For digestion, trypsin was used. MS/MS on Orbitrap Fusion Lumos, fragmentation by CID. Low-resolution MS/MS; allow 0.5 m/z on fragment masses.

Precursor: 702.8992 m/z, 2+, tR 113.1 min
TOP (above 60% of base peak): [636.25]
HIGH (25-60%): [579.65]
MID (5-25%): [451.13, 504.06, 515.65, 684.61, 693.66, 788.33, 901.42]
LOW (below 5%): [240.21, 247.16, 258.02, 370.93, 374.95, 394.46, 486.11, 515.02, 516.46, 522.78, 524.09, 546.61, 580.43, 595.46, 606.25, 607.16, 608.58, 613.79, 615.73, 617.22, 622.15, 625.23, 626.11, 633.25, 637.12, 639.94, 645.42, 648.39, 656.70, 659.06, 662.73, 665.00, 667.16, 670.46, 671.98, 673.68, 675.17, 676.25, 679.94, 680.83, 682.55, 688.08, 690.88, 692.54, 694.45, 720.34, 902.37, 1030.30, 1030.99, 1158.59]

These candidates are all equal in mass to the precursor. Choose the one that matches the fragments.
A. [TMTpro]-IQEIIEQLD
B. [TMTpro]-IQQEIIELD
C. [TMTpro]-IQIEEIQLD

A
b and y ions with a match: 10 for A, 3 for B and 8 for C.

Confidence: 99%
Identified fragments:
| m/z | ion |
|---|---|
| 504.06 | y4 |
| 617.22 | y5 |
| 675.17 | b3 |
| 676.25 | b3 13C |
| 693.66 | precursor-H2O++ |
| 788.33 | b4 |
| 901.42 | b5 |
| 902.37 | b5 13C |
| 1158.59 | b7 |